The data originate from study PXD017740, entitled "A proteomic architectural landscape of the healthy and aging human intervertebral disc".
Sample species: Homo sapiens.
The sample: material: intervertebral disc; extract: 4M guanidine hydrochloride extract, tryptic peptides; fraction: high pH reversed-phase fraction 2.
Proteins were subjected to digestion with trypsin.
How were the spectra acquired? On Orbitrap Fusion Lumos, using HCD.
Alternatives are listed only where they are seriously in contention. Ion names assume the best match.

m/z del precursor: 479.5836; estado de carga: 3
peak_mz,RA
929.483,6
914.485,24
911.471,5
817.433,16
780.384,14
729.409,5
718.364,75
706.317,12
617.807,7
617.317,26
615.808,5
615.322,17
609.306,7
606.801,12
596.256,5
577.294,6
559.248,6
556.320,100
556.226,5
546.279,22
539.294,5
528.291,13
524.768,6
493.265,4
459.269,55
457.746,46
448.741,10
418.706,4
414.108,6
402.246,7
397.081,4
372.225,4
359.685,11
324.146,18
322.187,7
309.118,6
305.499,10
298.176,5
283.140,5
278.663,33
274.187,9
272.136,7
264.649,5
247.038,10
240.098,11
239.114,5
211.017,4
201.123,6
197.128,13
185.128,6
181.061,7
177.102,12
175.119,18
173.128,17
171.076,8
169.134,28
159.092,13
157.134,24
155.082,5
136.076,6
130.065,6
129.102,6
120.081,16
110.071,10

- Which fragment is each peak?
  [(175.12, "y1"), (274.19, "y2"), (402.25, "y3"), (459.27, "y4"), (556.32, "y5"), (278.66, "y5++"), (929.48, "y9"), (185.13, "b2"), (780.38, "b7"), (539.29, "y5-NH3"), (911.47, "y9-H2O"), (524.77, "y10-H2O++"), (617.81, "y11-H2O++"), (157.13, "a2"), (283.14, "int. PGQ"), (110.07, "immonium H"), (159.09, "immonium W")]

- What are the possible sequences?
  ALWHTGNTPGQVR - very strong

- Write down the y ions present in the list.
  y1, y2, y3, y4, y5 and y9.

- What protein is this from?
  Thrombospondin-1 (THBS1, P07996), residues 1079 to 1091; number of other genes with the same peptide: 1.

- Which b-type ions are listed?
  b2 and b7.

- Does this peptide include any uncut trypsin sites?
  Missed sites: 0.